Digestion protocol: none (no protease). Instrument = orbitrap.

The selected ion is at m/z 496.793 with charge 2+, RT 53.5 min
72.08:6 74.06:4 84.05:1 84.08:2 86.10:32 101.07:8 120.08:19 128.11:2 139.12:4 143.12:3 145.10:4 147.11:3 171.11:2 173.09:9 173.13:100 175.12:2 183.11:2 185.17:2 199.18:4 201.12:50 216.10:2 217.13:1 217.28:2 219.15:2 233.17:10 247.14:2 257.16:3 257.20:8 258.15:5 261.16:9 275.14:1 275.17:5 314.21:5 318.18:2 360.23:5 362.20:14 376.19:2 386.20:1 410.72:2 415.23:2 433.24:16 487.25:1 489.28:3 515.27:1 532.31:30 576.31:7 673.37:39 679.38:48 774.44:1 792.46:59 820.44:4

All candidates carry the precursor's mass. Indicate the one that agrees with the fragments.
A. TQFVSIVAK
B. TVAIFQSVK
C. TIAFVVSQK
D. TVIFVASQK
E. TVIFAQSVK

Candidate D. Ion matches (b and y): 1 for A, 4 for B, 5 for C, 9 for D and 6 for E.

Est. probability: 0.99
Fragment assignments:
Imm-V: 72.08
a1: 74.06
Imm-Q-NH3: 84.05
Imm-K-NH3: 84.08
Imm-L/I: 86.10
Imm-Q: 101.07
Imm-F: 120.08
internal VA-CO: 143.12
y1: 147.11
internal VA: 171.11
a2: 173.13
b2-H2O: 183.11
b2: 201.12
internal SQ: 216.10
internal FV-CO: 219.15
internal IF-CO: 233.17
internal FV: 247.14
y2-H2O: 257.16
y2-NH3: 258.15
internal IF: 261.16
y2: 275.17
b3: 314.21
internal FVA: 318.18
internal VIF: 360.23
y3: 362.20
internal VASQ: 386.20
y4-H2O: 415.23
y4: 433.24
y5: 532.31
y6: 679.38
y7: 792.46